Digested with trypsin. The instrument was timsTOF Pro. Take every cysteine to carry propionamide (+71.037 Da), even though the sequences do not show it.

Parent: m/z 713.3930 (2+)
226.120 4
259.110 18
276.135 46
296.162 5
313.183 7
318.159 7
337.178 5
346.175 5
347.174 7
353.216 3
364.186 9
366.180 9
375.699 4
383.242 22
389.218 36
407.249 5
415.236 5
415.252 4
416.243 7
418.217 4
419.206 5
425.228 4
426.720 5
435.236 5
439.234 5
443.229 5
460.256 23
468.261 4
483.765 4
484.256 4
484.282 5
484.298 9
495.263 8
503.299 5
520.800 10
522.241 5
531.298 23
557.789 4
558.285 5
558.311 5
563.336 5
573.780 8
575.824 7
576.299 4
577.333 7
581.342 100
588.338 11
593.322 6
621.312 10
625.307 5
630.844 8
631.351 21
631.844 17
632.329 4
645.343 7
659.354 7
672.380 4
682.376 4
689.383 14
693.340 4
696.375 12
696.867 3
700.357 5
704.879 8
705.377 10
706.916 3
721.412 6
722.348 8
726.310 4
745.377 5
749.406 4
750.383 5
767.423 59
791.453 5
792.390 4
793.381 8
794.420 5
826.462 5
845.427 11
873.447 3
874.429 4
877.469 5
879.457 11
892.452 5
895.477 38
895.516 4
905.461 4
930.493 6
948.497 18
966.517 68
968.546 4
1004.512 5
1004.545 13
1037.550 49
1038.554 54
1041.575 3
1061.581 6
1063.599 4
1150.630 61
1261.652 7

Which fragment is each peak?
y3 +HVK	383.24
y4 +T	484.28
y5 +P	581.34
y6 +W	767.42
y7 +Q	895.48
y8 +A	966.52
y8 2+	483.77
y9 +A	1037.55
y10 +L	1150.63
y10 2+	575.82
b2 +FQ	276.14
b3 +L	389.22
b4 +A	460.26
b5 +A	531.30
b6 +Q	659.35
b7 +W	845.43
y5-H2O	563.34
y6-H2O	749.41
y6-NH3 2+	375.70
y7-H2O	877.47
y7-H2O 2+	439.23
y8-H2O	948.50
y11-H2O 2+	630.84
b2-NH3	259.11
b4-NH3	443.23
b11-H2O	1261.65
a5	503.30
p-NH3 2+	704.88
internal PTHV	435.24
p-NH3 2+ M+1	705.38
y9 M+1	1038.55

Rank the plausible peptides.
FQLAAQWPTHVK (confident)

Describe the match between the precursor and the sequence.
m/z (calc) = 713.3855; error = +10.5 ppm.

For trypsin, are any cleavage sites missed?
None were missed.

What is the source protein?
Phosphofurin acidic cluster sorting protein 1 (PACS1, Q6VY07), residues 939 to 950.

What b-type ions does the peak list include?
b2, b3, b4, b5, b6 and b7.